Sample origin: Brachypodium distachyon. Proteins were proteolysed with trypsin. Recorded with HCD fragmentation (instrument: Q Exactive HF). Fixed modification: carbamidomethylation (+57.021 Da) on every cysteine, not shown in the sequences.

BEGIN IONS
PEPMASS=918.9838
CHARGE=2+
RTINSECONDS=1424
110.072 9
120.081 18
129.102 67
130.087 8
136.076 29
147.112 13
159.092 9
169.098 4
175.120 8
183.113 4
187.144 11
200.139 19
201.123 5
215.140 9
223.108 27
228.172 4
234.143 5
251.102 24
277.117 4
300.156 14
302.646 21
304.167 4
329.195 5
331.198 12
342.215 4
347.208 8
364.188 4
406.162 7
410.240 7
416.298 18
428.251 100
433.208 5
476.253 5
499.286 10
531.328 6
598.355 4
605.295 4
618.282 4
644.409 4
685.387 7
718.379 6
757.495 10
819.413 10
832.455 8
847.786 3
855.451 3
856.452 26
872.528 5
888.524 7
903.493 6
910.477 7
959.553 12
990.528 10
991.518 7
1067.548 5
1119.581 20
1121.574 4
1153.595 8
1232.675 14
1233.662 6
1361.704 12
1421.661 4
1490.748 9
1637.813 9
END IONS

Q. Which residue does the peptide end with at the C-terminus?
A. Residue: lysine (K).

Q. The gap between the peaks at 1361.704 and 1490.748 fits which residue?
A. The distance between the peaks is 129.044, which fits the residue mass of glutamate (E), 129.043.

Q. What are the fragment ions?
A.
- y1, 147.11
- y3, 416.30
- y4, 531.33
- y5, 644.41
- y6, 757.50
- y7, 872.53
- y8, 959.55
- y9, 1119.58
- y10, 1232.68
- y11, 1361.70
- y12, 1490.75
- y13, 1637.81
- y13^2, 819.41
- b2, 200.14
- b3, 347.21
- b4, 476.25
- b5, 605.30
- b6, 718.38
- b12, 1421.66
- y1-18, 129.10
- y1-17, 130.09
- y7-17^2, 428.25
- b2-17, 183.11
- b3-18, 329.20
- p-17^2, 910.48
- internal-FE, 277.12
- internal-FEE, 406.16
- immonium F, 120.08

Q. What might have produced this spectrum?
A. {"AKFEELCSDLIDRLK": 0.99}

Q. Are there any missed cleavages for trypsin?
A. The sequence shows 2: after K2 and R13.